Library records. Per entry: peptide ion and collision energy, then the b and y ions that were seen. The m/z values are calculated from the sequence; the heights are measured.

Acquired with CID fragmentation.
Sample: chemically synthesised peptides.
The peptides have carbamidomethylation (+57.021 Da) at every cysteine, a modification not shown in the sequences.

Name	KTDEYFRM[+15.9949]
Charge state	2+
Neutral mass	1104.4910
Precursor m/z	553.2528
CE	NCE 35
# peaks
230.150;62 <b2>
322.154;62 <y2>
345.177;187 <b3>
438.681;31 <y6 2+>
469.223;172 <y3>
470.730;187 <b7 2+>
474.219;94 <b4>
489.205;62 <y7 2+>
632.286;328 <y4>
637.283;31 <b5>
761.329;359 <y5>
784.351;47 <b6>
876.356;546 <y6>
940.452;47 <b7>
977.403;999 <y7>

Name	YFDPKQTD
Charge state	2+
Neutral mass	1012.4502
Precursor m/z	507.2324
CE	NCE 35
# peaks
235.092;40 <y2>
311.139;430 <b2>
363.151;10 <y3>
425.701;20 <y7 2+>
426.166;549 <b3>
440.714;130 <b7 2+>
491.246;50 <y4>
588.299;899 <y5>
651.314;20 <b5>
703.326;999 <y6>
779.372;90 <b6>
850.394;70 <y7>
880.420;90 <b7>

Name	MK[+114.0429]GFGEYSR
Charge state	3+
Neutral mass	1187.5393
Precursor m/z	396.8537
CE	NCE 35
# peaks
175.119;100 <y1>
187.596;90 <b2 2+>
213.111;260 <y3 2+>
262.151;430 <y2>
277.632;30 <y4 2+>
289.641;80 <b4 2+>
306.143;110 <y5 2+>
318.152;50 <b5 2+>
374.186;180 <b2>
379.677;50 <y6 2+>
382.673;839 <b6 2+>
408.188;90 <y7 2+>
425.214;999 <y3>
431.207;20 <b3>
464.205;170 <b7 2+>
507.721;30 <b8 2+>
529.257;330 <y8 2+>
554.257;150 <y4>
578.276;160 <b4>
611.278;120 <y5>
635.297;120 <b5>
764.340;160 <b6>

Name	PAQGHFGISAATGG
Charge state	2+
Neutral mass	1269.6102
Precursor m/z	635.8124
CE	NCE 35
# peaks
234.108;100 <y3>
297.156;80 <b3>
305.146;60 <y4>
354.177;20 <b4>
376.183;40 <y5>
404.709;40 <b8 2+>
448.225;50 <b9 2+>
459.227;20 <y10 2+>
463.215;200 <y6>
483.743;220 <b10 2+>
487.738;30 <y11 2+>
491.236;140 <b5>
519.262;430 <b11 2+>
551.767;70 <y12 2+>
569.786;999 <b12 2+>
576.299;140 <y7>
587.286;40 <y13 2+>
598.296;799 <b13 2+>
695.326;90 <b7>
780.389;140 <y9>
808.410;500 <b8>
895.442;190 <b9>
917.448;30 <y10>
966.479;260 <b10>
974.469;50 <y11>
1037.516;380 <b11>
1102.528;40 <y12>
1138.564;20 <b12>

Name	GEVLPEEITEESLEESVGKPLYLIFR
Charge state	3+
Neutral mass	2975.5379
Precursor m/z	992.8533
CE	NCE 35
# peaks
399.224;30 <b4>
921.556;10 <y7>
940.512;20 <y16 2+>
1005.033;10 <y17 2+>
1055.557;50 <y18 2+>
1112.099;40 <y19 2+>
1176.620;30 <y20 2+>
1241.142;30 <y21 2+>
1289.668;999 <y22 2+>
1346.210;80 <y23 2+>
1395.744;20 <y24 2+>

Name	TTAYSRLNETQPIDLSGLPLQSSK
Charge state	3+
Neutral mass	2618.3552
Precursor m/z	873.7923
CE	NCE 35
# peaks
321.177;40 <y3>
340.672;10 <b6 2+>
397.214;10 <b7 2+>
437.203;20 <b4>
449.235;30 <y4>
454.235;10 <b8 2+>
515.301;20 <y10 2+>
518.757;20 <b9 2+>
524.235;10 <b5>
562.320;30 <y5>
569.280;30 <b10 2+>
572.814;10 <y11 2+>
629.356;30 <y12 2+>
633.310;210 <b11 2+>
659.372;999 <y6>
677.882;679 <y13 2+>
680.336;30 <b6>
681.836;70 <b12 2+>
738.378;190 <b13 2+>
741.912;80 <y14 2+>
772.456;180 <y7>
792.436;130 <y15 2+>
793.420;110 <b7>
795.892;270 <b14 2+>
829.478;689 <y8>
852.434;519 <b15 2+>
856.957;150 <y16 2+>
895.950;270 <b16 2+>
907.463;90 <b8>
913.978;40 <y17 2+>
916.510;470 <y9>
924.460;170 <b17 2+>
970.520;80 <y18 2+>
981.002;719 <b18 2+>
1029.594;150 <y10>
1036.506;130 <b9>
1048.571;50 <y19 2+>
1086.071;50 <b20 2+>
1092.087;50 <y20 2+>
1137.553;90 <b10>
1144.621;250 <y11>
1150.100;140 <b21 2+>
1173.619;50 <y21 2+>
1193.616;60 <b22 2+>
1209.137;30 <y22 2+>
1237.132;30 <b23 2+>
1257.705;30 <y12>
1259.661;20 <y23 2+>
1265.612;490 <b11>
1354.758;250 <y13>
1475.749;20 <b13>

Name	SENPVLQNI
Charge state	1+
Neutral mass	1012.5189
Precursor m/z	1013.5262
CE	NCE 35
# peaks
331.125;20 <b3>
374.203;60 <y3>
487.287;170 <y4>
527.246;110 <b5>
586.356;10 <y5>
640.330;519 <b6>
683.409;849 <y6>
768.389;999 <b7>
797.452;300 <y7>
882.432;549 <b8>